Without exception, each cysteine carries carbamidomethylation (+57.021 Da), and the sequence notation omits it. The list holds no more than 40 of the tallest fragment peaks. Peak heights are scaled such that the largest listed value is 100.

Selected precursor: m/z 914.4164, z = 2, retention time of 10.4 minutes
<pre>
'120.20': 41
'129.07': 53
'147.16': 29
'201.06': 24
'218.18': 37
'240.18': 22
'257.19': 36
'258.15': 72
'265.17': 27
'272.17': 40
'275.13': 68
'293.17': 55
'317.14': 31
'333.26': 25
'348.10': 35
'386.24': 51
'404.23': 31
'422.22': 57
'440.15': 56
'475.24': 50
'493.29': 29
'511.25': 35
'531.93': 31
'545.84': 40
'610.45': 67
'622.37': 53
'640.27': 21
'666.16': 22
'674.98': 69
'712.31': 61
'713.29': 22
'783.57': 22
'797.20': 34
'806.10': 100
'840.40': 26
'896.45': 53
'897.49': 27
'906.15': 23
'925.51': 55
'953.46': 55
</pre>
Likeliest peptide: RDHTSDQLHEEFDAK (confidence 0.99)
Modifications: none
Matched intensity: 40%
Cleavages seen: 9 of 14
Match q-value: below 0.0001
Protein: Lysine--tRNA ligase, heat inducible (lysU, P0A8N6)
Precursor neutral mass: 1826.818 Da
Fragment assignments:
* 147.16 = y1
* 218.18 = y2
* 333.26 = y3
* 272.17 = b2
* 712.31 = b6
* 840.40 = b7
* 953.46 = b8
* 610.45 = b10 2+
* 674.98 = b11 2+
* 806.10 = b13 2+
* 201.06 = y2-NH3
* 493.29 = b4-NH3
* 129.07 = a1 or y1-H2O
* 120.20 = immonium F
* 713.29 = b6 13C

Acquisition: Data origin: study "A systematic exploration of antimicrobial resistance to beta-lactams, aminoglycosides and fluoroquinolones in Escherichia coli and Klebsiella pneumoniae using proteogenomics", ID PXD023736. Sample source (organism): Escherichia coli. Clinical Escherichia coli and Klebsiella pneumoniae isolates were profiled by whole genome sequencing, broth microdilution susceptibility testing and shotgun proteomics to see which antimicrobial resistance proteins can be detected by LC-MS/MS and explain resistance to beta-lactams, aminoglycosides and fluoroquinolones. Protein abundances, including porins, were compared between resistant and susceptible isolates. Overnight Mueller-Hinton II broth cultures pelleted; lysis in deoxycholate buffer with heat and sonication, reduction, alkylation, acetone precipitation, trypsin digestion; nano-LC C18 90-min gradient, Orbitrap Fusion Lumos DDA, HCD with ion trap MS/MS. Sample details: material: cell pellet; medium: Mueller-Hinton II broth; time: overnight culture. Digestion protease: trypsin. The measurements used Orbitrap Fusion Lumos as the mass spectrometer and HCD for fragmentation. Fragment tolerance: 0.5 m/z.